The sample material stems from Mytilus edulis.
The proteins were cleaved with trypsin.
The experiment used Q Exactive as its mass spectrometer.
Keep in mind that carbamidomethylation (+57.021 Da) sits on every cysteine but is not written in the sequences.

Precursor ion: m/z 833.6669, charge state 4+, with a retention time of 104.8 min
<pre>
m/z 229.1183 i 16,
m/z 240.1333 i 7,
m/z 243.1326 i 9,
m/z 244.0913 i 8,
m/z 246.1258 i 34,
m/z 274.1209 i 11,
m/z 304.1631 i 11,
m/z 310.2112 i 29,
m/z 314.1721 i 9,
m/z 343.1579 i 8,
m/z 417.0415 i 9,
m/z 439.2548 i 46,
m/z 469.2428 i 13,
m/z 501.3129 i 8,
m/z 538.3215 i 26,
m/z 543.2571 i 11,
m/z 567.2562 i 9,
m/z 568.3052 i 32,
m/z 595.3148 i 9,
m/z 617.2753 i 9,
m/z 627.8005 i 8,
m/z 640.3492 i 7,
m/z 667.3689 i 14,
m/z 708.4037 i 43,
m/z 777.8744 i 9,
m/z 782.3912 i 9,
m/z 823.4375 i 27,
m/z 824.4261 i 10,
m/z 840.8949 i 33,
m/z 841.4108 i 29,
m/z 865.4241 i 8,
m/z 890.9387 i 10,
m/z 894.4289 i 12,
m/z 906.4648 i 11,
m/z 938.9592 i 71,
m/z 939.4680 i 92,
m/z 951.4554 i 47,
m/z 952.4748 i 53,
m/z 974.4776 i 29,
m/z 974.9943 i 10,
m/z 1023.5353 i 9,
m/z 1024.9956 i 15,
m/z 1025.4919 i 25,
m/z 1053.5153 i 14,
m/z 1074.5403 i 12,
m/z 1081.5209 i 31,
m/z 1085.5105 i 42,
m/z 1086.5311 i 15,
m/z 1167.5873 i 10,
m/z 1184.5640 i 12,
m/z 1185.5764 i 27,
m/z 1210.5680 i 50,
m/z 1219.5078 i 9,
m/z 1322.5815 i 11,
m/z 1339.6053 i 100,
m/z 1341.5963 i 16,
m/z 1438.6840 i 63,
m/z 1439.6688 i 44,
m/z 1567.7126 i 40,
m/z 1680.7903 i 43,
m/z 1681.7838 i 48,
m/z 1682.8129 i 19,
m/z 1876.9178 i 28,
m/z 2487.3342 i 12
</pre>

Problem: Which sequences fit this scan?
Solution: LAETSDPKNEVVTAPVLEVEEEEDLYKER (99%)

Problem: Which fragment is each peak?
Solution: [(304.16, "y2"), (595.31, "y4"), (708.40, "y5"), (823.44, "y6"), (952.47, "y7"), (1081.52, "y8"), (1210.57, "y9"), (1339.61, "y10"), (1438.68, "y11"), (1567.71, "y12"), (1680.79, "y13"), (840.89, "y13++"), (1876.92, "y15"), (938.96, "y15++"), (974.48, "y16++"), (1025.00, "y17++"), (1074.54, "y18++"), (314.17, "b3"), (617.28, "b6"), (1085.51, "b10"), (543.26, "b10++"), (1184.56, "b11"), (1322.58, "y10-NH3"), (824.43, "b8-H2O"), (229.12, "internal EV"), (243.13, "internal LE"), (244.09, "internal NE"), (310.21, "internal PVL"), (439.25, "internal PVLE"), (469.24, "internal PKNE"), (538.32, "internal PVLEV"), (568.31, "internal PKNEV"), (667.37, "internal PVLEVE"), (939.47, "y15++ M+1"), (1025.49, "y17++ M+1"), (1681.78, "y13 M+1")]